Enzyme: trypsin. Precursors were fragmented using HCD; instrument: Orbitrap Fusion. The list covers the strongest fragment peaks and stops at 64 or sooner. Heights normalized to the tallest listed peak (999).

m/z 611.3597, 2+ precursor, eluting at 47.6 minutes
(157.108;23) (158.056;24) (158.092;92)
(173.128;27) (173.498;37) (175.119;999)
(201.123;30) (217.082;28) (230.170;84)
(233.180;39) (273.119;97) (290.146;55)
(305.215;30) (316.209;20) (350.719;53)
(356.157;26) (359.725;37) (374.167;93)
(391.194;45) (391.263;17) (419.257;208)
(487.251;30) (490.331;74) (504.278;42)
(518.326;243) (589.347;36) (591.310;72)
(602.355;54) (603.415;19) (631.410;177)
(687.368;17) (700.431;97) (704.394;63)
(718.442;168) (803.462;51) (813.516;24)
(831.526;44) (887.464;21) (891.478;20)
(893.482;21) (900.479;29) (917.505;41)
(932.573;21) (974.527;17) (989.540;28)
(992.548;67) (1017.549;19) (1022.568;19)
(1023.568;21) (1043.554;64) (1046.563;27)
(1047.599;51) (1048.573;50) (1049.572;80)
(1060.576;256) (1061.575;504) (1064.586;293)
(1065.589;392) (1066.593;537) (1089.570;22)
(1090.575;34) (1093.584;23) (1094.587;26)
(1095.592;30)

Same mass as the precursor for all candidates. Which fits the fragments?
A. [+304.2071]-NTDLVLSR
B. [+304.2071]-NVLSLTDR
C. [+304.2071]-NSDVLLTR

B
Tally of matched b and y ions: 4 for A, 14 for B and 4 for C.

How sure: almost certain
Peaks accounted for: {"175.119": "y1+", "290.146": "y2+", "391.194": "y3+", "504.278": "y4+", "591.310": "y5+", "704.394": "y6+", "803.462": "y7+", "419.257": "b1+", "518.326": "b2+", "631.410": "b3+", "718.442": "b4+", "831.526": "b5+", "932.573": "b6+", "1047.599": "b7+", "157.108": "y1-H2O+", "158.092": "y1-NH3+", "273.119": "y2-NH3+", "374.167": "y3-NH3+", "487.251": "y4-NH3+", "687.368": "y6-NH3+", "700.431": "b4-H2O+", "813.516": "b5-H2O+", "391.263": "a1+", "490.331": "a2+", "603.415": "a3+", "602.355": "prec-H2O++", "173.128": "int(LS-CO)", "201.123": "int(LS)", "217.082": "int(TD)", "305.215": "tag ion"}